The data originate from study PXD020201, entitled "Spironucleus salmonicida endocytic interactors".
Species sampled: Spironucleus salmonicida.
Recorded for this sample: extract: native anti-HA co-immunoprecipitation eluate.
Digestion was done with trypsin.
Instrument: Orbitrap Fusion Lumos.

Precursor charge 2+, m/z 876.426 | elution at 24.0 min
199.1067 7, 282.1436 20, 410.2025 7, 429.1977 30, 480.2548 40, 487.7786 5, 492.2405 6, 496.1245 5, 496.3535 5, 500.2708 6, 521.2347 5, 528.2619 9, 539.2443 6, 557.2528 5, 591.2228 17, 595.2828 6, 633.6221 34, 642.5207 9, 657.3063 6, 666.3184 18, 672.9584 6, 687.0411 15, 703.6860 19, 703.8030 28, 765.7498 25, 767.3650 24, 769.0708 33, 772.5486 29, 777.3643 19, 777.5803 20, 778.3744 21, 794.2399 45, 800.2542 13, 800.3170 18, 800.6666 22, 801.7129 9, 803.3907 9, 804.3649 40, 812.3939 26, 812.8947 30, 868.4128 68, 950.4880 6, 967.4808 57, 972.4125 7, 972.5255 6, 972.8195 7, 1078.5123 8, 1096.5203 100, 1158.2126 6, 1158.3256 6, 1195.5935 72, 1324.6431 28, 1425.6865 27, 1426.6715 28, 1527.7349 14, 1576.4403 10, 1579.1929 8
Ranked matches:
1. GAPTTEVEVTTADGTFR, confident, 99%
Modifications: none
Theoretical neutral mass: 1750.8374 Da
Cleavages seen: 11 of 16
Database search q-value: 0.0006
Protein: phosphopyruvate hydratase (SS50377_18523, V6LEX0)
Location: 17-33
Organism: Spironucleus salmonicida
Neutral mass: 1750.837 Da
Order not fixed by the main ion series: G1-A2, P3-T4, G14-R17
Ions assigned: y10 (1096.5203), y11 (1195.5935), y8 (868.4128), y9 (967.4808), y4 (480.2548), int PTTE (429.1977), y15^2+ iso1 (812.8947), y12 (1324.6431), y13 (1425.6865), y15^2+ (812.3939), y7 (767.3650), y6 (666.3184), y15-H2O^2+ (803.3907), int PTTEV (528.2619), y10-H2O (1078.5123), b5-H2O (410.2025), int PT (199.1067), y5 (595.2828), int PTTEVE (657.3063), b6-H2O (539.2443), b6 (557.2528)